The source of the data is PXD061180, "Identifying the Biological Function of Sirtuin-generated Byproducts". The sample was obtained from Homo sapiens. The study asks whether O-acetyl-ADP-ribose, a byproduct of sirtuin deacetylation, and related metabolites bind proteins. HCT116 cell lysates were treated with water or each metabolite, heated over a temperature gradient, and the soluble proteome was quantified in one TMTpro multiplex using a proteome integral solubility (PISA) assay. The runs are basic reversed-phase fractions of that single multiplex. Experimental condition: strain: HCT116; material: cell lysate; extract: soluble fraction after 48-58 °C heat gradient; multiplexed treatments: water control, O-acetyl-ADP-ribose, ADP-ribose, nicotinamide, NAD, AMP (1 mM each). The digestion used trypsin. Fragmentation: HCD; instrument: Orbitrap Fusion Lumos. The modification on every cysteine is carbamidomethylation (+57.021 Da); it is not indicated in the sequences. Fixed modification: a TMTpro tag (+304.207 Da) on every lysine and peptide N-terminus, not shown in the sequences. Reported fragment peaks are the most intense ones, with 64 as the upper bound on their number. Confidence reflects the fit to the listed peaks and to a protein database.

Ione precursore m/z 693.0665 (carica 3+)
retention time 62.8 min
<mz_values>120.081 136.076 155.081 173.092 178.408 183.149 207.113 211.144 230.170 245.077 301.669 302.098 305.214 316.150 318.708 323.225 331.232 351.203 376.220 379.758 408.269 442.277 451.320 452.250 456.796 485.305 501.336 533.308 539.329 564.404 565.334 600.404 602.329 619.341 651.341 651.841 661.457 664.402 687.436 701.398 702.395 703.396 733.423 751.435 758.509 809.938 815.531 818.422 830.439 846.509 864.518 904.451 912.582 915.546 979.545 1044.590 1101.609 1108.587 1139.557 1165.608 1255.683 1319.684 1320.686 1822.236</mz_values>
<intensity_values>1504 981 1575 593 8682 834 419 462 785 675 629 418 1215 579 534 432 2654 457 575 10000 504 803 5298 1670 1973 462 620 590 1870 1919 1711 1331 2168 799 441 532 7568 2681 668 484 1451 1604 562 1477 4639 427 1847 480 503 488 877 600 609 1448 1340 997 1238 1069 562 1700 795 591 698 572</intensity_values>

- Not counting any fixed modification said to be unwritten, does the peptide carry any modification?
  Yes, it carries oxidation on M1.

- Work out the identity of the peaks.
  y1 (451.32); y2 (564.40); y3 (661.46); y3^2 (331.23); y4 (758.51); y4^2 (379.76); y5 (815.53); y5^2 (408.27); y6 (912.58); y6^2 (456.80); y7^2 (485.31); b1 (452.25); b2 (565.33); b3 (664.40); b4 (751.44); b5 (864.52); b6 (979.55); b7 (1108.59); b8 (1165.61); b10 (1319.68); b2-64 (501.34); b3-64 (600.40); b4-64 (687.44); b4-18 (733.42); b5-18 (846.51); b6-64 (915.55); b7-64 (1044.59); b8-64 (1101.61); b10-64 (1255.68); GP internal (155.08); PI-28 internal (183.15); PI internal (211.14); DE internal (245.08); DEG internal (302.10); SLD internal (316.15); intact tag (305.21); b10 13C (1320.69)

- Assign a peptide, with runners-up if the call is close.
  M(+15.99)LVSLDEGPGPPIK
Confidence: 0.99

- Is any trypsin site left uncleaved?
  Zero missed sites.

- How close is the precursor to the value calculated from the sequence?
  Since the calculated m/z is 693.0668, the error works out to -0.5 ppm.

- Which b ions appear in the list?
  b1, b2, b3, b4, b5, b6, b7, b8 and b10.